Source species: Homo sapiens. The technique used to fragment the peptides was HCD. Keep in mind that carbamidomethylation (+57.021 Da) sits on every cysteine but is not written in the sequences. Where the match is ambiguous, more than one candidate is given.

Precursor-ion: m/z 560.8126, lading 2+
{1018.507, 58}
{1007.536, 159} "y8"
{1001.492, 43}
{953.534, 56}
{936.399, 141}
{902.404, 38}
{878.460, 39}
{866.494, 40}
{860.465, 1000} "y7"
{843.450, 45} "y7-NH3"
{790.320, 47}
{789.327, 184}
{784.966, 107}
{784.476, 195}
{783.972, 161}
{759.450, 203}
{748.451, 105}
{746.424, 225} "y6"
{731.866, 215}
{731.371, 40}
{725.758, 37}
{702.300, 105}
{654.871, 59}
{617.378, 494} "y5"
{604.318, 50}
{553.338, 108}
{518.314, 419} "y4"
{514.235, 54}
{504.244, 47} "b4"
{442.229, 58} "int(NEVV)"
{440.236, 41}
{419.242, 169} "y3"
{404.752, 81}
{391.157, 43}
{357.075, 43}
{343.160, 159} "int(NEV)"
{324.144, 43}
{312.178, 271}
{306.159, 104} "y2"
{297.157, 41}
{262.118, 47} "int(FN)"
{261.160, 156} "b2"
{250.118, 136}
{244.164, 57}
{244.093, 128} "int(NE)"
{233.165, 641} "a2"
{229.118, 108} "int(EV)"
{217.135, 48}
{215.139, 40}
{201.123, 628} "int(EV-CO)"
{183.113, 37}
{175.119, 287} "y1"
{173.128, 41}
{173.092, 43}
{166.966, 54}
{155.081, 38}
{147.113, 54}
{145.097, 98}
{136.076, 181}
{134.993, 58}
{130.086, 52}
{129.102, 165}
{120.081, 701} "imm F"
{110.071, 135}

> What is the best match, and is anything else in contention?
LFNEVVIMR
Posterior probability: 0.99

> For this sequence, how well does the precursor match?
The calculated m/z comes out at 560.8128, for an error of -0.4 ppm.